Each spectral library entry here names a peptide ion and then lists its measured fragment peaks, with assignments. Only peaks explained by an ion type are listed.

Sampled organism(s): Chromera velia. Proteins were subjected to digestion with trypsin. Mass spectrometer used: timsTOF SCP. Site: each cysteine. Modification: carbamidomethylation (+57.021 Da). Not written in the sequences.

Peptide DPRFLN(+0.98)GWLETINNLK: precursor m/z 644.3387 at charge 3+
342.175(1564) (internal INN)
374.238(1306) (y3)
407.222(1317) (y7-H2O^2)
407.727(1450) (y7-NH3^2)
455.263(1101) (internal INNL)
463.774(1965) (y8-H2O^2)
471.252(4043) (y4-NH3)
472.772(1615) (y8^2)
485.236(947) (b8-H2O^2)
488.283(10000) (y4)
494.241(5718) (b8^2)
516.259(2130) (b4)
550.776(2078) (b9^2)
601.368(8252) (y5)
629.347(2644) (b5)
686.363(3857) (internal PRFLN(+0.98)G)
702.416(8188) (y6)
744.363(1924) (b6)
801.389(4126) (b7)
813.449(2274) (y7-H2O)
831.458(9414) (y7)
944.544(2161) (y8)
987.465(2593) (b8)
P(correct): 99%

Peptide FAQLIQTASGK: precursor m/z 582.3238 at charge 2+
204.133(872) (y2)
219.111(607) (b2)
260.123(407) (internal TAS)
291.165(1979) (y3)
319.176(907) (a3)
344.194(579) (y4-H2O)
347.169(10000) (b3)
352.701(1050) (y7^2)
362.203(1129) (y4)
432.258(1307) (a4)
460.255(5215) (b4)
463.251(3513) (y5)
464.266(5693) (y9-H2O^2)
473.266(3713) (y9^2)
573.300(1028) (y6-H2O)
573.344(814) (b5)
574.282(1843) (y6-NH3)
591.307(4221) (y6)
704.391(4878) (y7)
817.470(3030) (y8)
928.513(735) (y9-NH3)
945.527(1129) (y9)
P(correct): 99%